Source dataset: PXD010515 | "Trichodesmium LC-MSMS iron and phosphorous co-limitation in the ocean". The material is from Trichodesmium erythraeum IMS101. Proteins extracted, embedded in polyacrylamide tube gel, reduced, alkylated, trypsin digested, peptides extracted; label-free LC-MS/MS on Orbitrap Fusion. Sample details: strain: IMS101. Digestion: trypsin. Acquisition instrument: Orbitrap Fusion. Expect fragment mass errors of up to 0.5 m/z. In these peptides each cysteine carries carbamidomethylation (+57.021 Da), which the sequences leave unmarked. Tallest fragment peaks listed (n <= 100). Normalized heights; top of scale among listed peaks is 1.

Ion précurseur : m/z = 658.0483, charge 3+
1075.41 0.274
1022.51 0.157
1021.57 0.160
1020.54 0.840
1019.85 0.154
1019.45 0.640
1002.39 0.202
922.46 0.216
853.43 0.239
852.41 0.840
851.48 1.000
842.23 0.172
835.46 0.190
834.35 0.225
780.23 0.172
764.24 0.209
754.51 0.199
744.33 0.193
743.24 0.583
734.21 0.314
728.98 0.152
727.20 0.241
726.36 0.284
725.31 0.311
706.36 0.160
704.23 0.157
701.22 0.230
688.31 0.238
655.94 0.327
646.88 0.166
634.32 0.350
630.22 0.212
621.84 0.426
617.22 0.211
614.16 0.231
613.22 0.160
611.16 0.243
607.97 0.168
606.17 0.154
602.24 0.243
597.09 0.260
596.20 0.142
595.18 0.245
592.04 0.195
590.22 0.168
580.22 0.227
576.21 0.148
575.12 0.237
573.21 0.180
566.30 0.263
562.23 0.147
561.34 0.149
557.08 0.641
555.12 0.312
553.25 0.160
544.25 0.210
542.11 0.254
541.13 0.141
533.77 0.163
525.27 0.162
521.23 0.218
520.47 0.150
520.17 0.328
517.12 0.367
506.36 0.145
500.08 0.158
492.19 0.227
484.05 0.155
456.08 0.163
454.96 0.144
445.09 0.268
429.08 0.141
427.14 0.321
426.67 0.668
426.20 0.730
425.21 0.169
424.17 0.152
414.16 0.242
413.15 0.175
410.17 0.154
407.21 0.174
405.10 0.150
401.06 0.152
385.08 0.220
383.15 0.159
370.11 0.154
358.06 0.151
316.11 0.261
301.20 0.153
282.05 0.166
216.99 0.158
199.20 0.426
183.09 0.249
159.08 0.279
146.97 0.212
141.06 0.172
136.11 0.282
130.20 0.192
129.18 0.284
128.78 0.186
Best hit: IIWESNPIPAPPIVINAK (prob. 99%)
Calculated monoisotopic mass: 1971.1193 Da
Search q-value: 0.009
Protein: Phosphonate ABC transporter, periplasmic phosphonate-binding protein (Tery_4153, Q10X64)
Taxon: Trichodesmium erythraeum
Precursor neutral mass: 1971.123 Da
Fragment ions: [(146.97, "y1"), (445.09, "y4"), (544.25, "y5"), (754.51, "y7"), (851.48, "y8"), (426.20, "y8²⁺"), (922.46, "y9"), (1019.45, "y10"), (780.23, "y15²⁺"), (413.15, "b3"), (542.11, "b4"), (743.24, "b6"), (561.34, "b10²⁺"), (611.16, "b5-H2O"), (725.31, "b6-H2O"), (199.20, "a2"), (385.08, "a3"), (159.08, "immonium W"), (744.33, "b6 M+1")]